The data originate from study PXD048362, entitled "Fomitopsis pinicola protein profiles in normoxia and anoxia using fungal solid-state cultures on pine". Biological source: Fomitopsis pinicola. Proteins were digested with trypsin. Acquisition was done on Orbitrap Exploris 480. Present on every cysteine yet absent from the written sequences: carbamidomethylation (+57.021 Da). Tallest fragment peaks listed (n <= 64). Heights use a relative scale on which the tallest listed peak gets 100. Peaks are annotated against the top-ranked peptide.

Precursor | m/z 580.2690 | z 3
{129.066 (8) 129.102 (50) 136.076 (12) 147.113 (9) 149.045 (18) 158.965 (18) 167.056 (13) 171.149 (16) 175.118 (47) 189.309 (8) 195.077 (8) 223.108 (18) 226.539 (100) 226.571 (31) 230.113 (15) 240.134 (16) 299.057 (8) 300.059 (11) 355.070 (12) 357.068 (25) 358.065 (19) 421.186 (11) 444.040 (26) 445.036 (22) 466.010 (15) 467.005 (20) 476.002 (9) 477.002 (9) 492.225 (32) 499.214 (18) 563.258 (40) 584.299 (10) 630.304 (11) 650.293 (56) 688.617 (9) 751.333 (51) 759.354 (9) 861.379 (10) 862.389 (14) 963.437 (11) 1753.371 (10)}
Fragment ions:
175.118 y1
230.113 internal SAA
240.134 b2-H2O
421.186 y3
492.225 y4
499.214 b5-H2O
563.258 y5
630.304 b6
650.293 y6
751.333 y7
759.354 b7
861.379 y8-H2O
862.389 y8-NH3
963.437 y9-NH3
Top hit: EKGSDIETQTSAAMDR
Conf.: high
Precursor mass error: +0.7 ppm
Share of listed intensity explained: 40%
Bond coverage: 8 of 15
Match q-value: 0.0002
Precursor neutral mass: 1737.785 Da